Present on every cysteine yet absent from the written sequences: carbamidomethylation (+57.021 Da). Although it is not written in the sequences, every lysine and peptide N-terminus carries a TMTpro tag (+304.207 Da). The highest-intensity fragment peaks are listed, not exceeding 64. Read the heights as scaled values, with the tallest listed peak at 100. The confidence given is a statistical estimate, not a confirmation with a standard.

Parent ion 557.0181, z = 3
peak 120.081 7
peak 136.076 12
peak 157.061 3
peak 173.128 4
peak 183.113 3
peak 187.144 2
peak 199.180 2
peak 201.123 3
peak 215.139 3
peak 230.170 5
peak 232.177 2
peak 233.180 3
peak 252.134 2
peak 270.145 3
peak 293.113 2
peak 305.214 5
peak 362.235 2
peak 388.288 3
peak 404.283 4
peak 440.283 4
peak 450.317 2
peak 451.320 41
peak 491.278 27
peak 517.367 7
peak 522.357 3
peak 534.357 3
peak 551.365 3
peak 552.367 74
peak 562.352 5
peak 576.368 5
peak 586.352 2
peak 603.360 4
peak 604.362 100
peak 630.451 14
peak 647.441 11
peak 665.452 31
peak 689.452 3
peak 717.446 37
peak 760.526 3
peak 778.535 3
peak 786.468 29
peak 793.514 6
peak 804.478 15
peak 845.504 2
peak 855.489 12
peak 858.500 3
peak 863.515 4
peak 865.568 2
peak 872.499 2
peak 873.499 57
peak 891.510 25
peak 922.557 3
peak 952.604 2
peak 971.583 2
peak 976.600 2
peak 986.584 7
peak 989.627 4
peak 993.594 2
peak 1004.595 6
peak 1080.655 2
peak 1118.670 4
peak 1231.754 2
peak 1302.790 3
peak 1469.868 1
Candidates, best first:
  GELLSSLLTK, 99%
Calculated mass: 1668.0319 Da
Matched intensity: 79%
Backbone bonds with an ion: 9 of 9
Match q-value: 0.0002
From protein: Spectrin repeat containing nuclear envelope protein 1 (Syne1, A0ABK0LEP2)
Position in protein: 3116-3125
Protein's organism: Rattus norvegicus
Order not shown by the fragments: none
Labelled peaks:
604.362 → b3
552.367 → y2
873.499 → b6-H2O
451.320 → y1
717.446 → b4
665.452 → y3
786.468 → b5-H2O
491.278 → b2
891.510 → b6
804.478 → b5
647.441 → y3-H2O
986.584 → b7-H2O
1004.595 → b7
305.214 → intact tag
576.368 → a3
173.128 → int LS-CO
863.515 → a6
183.113 → int LS-H2O
778.535 → y4
201.123 → int LS
760.526 → y4-H2O
534.357 → y2-H2O
689.452 → a4
215.139 → int LT
976.600 → a7
586.352 → b3-H2O
187.144 → int LT-CO
865.568 → y5
362.235 → b1
952.604 → y6

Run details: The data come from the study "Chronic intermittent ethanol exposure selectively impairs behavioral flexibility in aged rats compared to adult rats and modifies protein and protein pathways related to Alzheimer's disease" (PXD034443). The sample was taken from Rattus norvegicus. Conditions of this sample: material: hippocampus; time: aged (70 weeks old at start); tmt mix: ethanol gavage and water gavage rats; fraction: 20. The protein sample was treated with trypsin for digestion. Acquisition instrument: Q Exactive HF.